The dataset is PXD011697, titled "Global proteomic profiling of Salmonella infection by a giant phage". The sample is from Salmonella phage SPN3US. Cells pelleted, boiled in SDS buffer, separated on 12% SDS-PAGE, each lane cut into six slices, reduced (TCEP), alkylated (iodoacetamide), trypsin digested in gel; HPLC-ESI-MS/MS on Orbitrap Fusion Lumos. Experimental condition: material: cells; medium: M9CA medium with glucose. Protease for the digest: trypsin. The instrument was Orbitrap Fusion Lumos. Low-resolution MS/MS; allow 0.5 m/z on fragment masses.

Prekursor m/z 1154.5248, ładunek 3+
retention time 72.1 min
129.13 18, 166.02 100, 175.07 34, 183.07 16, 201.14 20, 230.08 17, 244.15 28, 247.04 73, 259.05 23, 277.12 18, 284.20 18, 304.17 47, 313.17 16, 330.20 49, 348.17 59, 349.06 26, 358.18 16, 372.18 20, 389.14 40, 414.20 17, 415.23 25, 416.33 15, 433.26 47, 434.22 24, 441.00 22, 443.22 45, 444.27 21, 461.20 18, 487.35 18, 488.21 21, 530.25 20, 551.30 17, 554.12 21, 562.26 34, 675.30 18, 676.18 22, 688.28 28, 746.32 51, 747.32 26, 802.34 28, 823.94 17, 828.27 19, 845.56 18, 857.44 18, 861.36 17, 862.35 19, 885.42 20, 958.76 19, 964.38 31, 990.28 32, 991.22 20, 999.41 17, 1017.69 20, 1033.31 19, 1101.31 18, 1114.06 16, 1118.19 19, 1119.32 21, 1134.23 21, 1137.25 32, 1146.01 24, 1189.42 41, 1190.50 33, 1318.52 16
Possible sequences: {"VM(ox)TLAESM(ox)TEHPELTAEEIQAQEDAIEEER": "very likely, 90%"}
Chemical formula: C142H229N37O59S2; Monoisotopic mass: 3460.5498 Da; Backbone bonds with an ion: 12 of 29; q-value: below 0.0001; Taxon: Salmonella phage; Neutral mass: 3460.553 Da
Identified fragments: 175.07 y1; 304.17 y2; 433.26 y3; 562.26 y4; 675.30 y5; 746.32 y6; 861.36 y7; 990.28 y8; 1189.42 y10; 247.04 b2; 348.17 b3; 461.20 b4; 1137.25 b20 2+; 415.23 y3-H2O; 330.20 b3-H2O; 443.22 b4-H2O; 747.32 y6 iso1; 991.22 y8 iso1; 1190.50 y10 iso1